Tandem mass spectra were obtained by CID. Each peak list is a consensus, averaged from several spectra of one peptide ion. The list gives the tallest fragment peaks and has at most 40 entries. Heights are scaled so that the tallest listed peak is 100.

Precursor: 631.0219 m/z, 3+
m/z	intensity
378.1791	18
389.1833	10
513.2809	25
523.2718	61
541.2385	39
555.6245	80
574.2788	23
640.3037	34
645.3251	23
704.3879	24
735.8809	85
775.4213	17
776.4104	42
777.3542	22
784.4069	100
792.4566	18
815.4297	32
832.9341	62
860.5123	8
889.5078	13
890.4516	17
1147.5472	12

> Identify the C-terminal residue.
Lysine, i.e. K.

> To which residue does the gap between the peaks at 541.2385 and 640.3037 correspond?
The two peaks differ by 99.0652; this matches valine (V), residue mass 99.0684.

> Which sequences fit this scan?
LLPPPLIGEALHVYAC[+57.0215]K, confident, 99%

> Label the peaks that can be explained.
784.4069 -> y14^2, 735.8809 -> y13^2, 555.6245 -> y15^3, 832.9341 -> y15^2, 523.2718 -> y14^3, 541.2385 -> y4, 640.3037 -> y5, 513.2809 -> int LHVY, 574.2788 -> y10^2, 777.3542 -> y6, 378.1791 -> y3, 775.4213 -> y14-18^2, 890.4516 -> y7, 1147.5472 -> y10, 389.1833 -> y6^2